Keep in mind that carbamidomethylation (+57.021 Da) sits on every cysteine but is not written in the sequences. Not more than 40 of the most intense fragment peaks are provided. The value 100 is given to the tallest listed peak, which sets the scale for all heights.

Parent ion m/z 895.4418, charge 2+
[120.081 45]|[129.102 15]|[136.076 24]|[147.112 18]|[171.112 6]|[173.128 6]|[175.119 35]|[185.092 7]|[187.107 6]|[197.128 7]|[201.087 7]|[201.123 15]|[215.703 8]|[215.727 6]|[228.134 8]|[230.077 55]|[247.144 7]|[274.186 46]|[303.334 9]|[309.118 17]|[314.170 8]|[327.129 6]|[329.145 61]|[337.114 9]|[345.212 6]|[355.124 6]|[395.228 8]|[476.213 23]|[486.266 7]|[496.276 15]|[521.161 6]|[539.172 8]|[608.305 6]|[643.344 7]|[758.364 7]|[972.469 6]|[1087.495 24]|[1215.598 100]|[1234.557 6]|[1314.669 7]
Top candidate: DNVFVPEENIFPDVR (prob. 99%)
Mods: none | Chemical formula: C81H120N20O26 | Explained intensity: 61% | Cleavages seen: 7 of 14 | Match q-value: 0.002 | Cleavage: one end was not made by the enzyme | Residues the ladder does not order: D1-N2, P6-F11, P12-D13
Matched peaks: 120.081 is immonium F, 175.119 is y(1), 197.128 is internal VP, 228.134 is internal NI, 230.077 is b(2), 247.144 is internal VF, 274.186 is y(2), 329.145 is b(3), 476.213 is b(4), 486.266 is y(4), 608.305 is y(10)^2+, 972.469 is y(8)-NH3, 1215.598 is y(10), 1314.669 is y(11)

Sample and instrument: Protease: trypsin. The spectra were recorded on Q Exactive HF.